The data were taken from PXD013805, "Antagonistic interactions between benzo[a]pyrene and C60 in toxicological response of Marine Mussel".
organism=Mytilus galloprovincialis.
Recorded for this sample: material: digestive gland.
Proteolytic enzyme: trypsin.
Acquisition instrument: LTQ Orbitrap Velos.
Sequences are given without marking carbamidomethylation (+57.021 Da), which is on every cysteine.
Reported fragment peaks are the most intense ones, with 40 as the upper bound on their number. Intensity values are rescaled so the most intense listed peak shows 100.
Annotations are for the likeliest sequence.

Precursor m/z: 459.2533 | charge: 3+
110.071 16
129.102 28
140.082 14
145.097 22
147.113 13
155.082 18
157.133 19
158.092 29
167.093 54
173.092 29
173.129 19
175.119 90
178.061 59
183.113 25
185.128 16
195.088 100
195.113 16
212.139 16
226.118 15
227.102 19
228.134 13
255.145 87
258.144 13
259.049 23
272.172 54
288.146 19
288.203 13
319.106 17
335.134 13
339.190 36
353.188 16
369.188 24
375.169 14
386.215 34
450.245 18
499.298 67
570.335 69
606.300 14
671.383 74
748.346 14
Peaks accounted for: 175.119 y1 +R, 272.172 y2 +P, 386.215 y3 +N, 499.298 y4 +L, 570.335 y5 +A, 671.383 y6 +T, 195.088 b2 +GH, 606.300 b6, 353.188 b7++ +V, 158.092 y1-NH3, 255.145 y2-NH3, 369.188 y3-NH3, 167.093 a2, 145.097 internal-TA-CO, 155.082 internal-GP, 157.133 internal-AL-CO, 173.092 internal-TA, 185.128 internal-AL, 227.102 internal-PE, 228.134 internal-LN, 110.071 H immonium
Interpretation: GHKGPEVTALNPR, probability 0.99
Modified residues: none
Chemical formula: C59H98N20O18
Calculated mass: 1374.7368 Da
Precursor mass error: +0.9 ppm
Cleavages seen: 8 of 12
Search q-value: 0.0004
Species: Mytilus galloprovincialis
Precursor neutral mass: 1374.738 Da
Order taken from the database: G1-H2, K3-E6